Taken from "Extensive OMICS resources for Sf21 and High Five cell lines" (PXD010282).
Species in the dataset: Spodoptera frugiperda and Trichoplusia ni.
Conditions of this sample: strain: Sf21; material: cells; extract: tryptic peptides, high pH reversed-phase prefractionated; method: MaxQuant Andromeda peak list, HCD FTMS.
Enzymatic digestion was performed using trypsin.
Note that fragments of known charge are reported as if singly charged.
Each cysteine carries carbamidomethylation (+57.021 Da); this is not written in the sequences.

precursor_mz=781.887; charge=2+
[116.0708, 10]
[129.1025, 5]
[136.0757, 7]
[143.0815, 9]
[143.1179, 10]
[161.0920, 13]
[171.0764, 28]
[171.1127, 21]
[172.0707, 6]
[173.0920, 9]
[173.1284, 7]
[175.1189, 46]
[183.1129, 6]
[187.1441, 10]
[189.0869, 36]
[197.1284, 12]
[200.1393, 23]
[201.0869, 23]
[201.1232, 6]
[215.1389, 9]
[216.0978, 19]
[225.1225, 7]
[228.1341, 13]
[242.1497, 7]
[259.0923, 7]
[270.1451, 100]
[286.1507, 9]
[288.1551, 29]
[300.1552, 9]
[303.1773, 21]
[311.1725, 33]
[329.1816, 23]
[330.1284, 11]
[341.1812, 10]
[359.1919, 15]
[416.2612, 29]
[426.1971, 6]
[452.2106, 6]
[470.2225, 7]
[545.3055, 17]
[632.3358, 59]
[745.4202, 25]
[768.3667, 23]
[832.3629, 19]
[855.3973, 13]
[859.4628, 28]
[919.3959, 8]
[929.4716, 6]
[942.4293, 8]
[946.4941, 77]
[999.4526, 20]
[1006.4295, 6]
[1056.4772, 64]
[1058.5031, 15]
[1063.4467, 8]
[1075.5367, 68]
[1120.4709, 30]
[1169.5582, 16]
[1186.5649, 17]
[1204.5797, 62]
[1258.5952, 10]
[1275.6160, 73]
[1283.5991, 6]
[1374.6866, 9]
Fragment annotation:
m/z 175.1189: y1 +R
m/z 303.1773: y2 +Q
m/z 416.2612: y3 +I
m/z 545.3055: y4 +E
m/z 632.3358: y5 +S
m/z 745.4202: y6 +L
m/z 859.4628: y7 +N
m/z 946.4941: y8 +S
m/z 1075.5367: y9 +E
m/z 1204.5797: y10 +E
m/z 1275.6160: y11 +A
m/z 1374.6866: y12 +V
m/z 189.0869: b2 +ST
m/z 288.1551: b3 +V
m/z 359.1919: b4 +A
m/z 286.1507: y2-NH3
m/z 929.4716: y8-NH3
m/z 1058.5031: y9-NH3
m/z 1186.5649: y10-H2O
m/z 1258.5952: y11-NH3
m/z 171.0764: b2-H2O
m/z 270.1451: b3-H2O
m/z 341.1812: b4-H2O
m/z 470.2225: b5-H2O
m/z 161.0920: a2
m/z 143.1179: VA-CO internal
m/z 171.1127: VA internal
m/z 173.0920: AE-CO internal
m/z 173.1284: TV-CO internal
m/z 183.1129: TV-H2O internal
m/z 200.1393: NL-CO internal
m/z 201.0869: AE internal
m/z 201.1232: TV internal
m/z 228.1341: NL internal
m/z 242.1497: IQ internal
m/z 259.0923: EE internal
m/z 300.1552: VAE internal
m/z 330.1284: AEE internal
Rank 1: STVAEESNLSEIQR [99%]
Modified residues: none | Chemical formula: C63H107N19O27 | Matched intensity: 71% | Protein match: SFRICE_019526 (LOC118268857, A0A2H1VDG5) | Position in protein: 586-599 | Species: Spodoptera frugiperda | Neutral mass: 1561.759 Da | Order not shown by the fragments: S1-T2